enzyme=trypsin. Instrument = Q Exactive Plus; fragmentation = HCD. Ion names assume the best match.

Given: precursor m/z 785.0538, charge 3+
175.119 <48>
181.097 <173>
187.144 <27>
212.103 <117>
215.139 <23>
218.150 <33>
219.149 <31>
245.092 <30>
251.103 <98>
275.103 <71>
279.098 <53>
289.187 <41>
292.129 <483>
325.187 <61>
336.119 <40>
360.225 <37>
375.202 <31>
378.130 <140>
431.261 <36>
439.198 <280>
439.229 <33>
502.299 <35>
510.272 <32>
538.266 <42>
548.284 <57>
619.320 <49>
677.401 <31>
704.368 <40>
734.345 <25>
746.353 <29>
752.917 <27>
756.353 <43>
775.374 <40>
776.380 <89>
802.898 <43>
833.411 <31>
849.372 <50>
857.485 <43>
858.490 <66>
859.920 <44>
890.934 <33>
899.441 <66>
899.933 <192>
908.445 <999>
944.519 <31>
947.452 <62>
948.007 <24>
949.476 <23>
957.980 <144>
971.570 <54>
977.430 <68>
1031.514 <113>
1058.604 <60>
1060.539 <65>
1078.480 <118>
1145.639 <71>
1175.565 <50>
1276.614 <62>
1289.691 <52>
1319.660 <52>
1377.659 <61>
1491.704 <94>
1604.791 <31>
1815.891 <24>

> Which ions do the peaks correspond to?
175.119  y(1)
704.368  y(6)
833.411  y(7)
947.452  y(8)
1060.539  y(9)
1175.565  y(10)
1276.614  y(11)
1377.659  y(12)
1491.704  y(13)
746.353  y(13) 2+
1604.791  y(14)
802.898  y(14) 2+
859.920  y(15) 2+
1815.891  y(16)
908.445  y(16) 2+
957.980  y(17) 2+
1031.514  y(18) 2+
292.129  b(2)
439.198  b(3)
538.266  b(4)
899.441  y(16)-H2O 2+
899.933  y(16)-NH3 2+
275.103  b(2)-NH3
510.272  a(4)
212.103  int. PN
325.187  int. PNI
375.202  int. QFV
439.229  int. PNIN

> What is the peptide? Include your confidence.
YQFVPNINTTDLNENSEKAR
Assignment confidence: 99%

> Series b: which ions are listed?
b2, b3 and b4.

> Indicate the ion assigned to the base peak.
m/z: 908.445 | Ion: y(16) 2+ | Description: the last 16 residues (PNINTTDLNENSEKAR), charge 2+